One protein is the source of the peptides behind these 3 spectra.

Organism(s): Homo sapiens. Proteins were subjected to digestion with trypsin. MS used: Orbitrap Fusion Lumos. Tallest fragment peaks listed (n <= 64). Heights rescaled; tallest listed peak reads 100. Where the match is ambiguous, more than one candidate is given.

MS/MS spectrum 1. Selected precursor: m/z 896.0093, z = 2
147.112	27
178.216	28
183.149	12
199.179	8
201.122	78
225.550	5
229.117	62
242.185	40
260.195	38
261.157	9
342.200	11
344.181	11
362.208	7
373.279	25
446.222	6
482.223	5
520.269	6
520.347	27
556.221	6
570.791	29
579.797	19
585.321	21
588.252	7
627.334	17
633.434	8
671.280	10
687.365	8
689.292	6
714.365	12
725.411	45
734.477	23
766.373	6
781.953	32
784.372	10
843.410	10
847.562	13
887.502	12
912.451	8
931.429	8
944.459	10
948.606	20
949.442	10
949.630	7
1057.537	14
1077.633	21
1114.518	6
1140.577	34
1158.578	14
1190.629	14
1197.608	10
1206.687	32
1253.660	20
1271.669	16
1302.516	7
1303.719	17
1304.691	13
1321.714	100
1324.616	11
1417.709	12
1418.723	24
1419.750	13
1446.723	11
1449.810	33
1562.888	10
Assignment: DILKDEETLTLFLIK
Probability correct: 99%
Other candidates: none
Assigned peaks:
mz,ion
147.112,y1
201.122,a2
229.117,b2
242.185,y2-H2O
260.195,y2
261.157,internal LF
342.200,b3
344.181,internal ETL
362.208,internal TLF
373.279,y3
520.269,b9-H2O++
520.347,y4
570.791,b10-H2O++
579.797,b10++
585.321,b5
627.334,b11-H2O++
633.434,y5
714.365,b6
725.411,y12++
734.477,y6
781.953,y13++
843.410,b7
847.562,y7
887.502,precursor-NH3++
944.459,b8
948.606,y8
1057.537,b9
1140.577,b10-H2O
1158.578,b10
1206.687,y10
1253.660,b11-H2O
1271.669,b11
1303.719,y11-H2O
1304.691,y11-NH3
1321.714,y11
1418.723,b12
1449.810,y12
1562.888,y13

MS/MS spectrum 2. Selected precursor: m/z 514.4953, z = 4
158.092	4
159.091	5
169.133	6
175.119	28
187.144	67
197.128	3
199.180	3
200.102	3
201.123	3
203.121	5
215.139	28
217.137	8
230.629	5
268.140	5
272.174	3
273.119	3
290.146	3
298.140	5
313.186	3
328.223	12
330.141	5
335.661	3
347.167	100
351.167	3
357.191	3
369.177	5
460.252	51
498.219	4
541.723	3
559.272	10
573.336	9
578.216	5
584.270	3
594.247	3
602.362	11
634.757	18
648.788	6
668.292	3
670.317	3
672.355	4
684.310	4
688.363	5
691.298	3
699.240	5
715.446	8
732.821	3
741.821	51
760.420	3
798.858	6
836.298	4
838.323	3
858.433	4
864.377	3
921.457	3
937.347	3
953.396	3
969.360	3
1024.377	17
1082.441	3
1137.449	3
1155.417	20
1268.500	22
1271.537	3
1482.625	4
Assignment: TIIMSTHHMDEADLLGDR
Probability correct: 99%
Other candidates: none
Assigned peaks:
mz,ion
158.092,y1-NH3
175.119,y1
187.144,a2
197.128,b2-H2O
215.139,b2
230.629,y4++
273.119,y2-NH3
290.146,y2
328.223,b3
330.141,y3-NH3
347.167,y3
460.252,y4
573.336,y5
584.270,b10++
648.788,b11++
684.310,b12++
688.363,y6
732.821,b13-H2O++
741.821,b13++
798.858,y14++
864.377,y15++
921.457,b8
1482.625,b13

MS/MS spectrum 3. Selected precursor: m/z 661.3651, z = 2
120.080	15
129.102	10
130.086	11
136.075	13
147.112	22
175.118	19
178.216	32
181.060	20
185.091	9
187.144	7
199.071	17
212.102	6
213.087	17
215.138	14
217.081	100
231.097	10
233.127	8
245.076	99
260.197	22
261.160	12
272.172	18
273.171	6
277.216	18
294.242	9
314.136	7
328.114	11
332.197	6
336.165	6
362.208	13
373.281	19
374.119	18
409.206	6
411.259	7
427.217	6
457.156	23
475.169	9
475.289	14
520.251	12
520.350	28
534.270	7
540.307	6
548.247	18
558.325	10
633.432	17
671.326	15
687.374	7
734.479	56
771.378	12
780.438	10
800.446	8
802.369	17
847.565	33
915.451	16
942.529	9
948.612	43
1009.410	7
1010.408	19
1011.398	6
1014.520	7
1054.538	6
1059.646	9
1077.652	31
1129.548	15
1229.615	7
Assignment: DEETLTLFLIK
Probability correct: 99%
Other candidates: none
Assigned peaks:
mz,ion
120.080,immonium F
129.102,y1-H2O
130.086,y1-NH3
147.112,y1
187.144,internal TL-CO
213.087,internal ET-H2O
215.138,internal TL
217.081,a2
231.097,internal ET
245.076,b2
260.197,y2
261.160,internal LF
362.208,internal TLF
373.281,y3
374.119,b3
457.156,b4-H2O
475.169,b4
475.289,internal LTLF
520.350,y4
633.432,y5
734.479,y6
847.565,y7
948.612,y8
1059.646,y9-H2O
1077.652,y9

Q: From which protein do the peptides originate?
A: Retinal-specific phospholipid-transporting ATPase ABCA4 (ABCA4, P78363).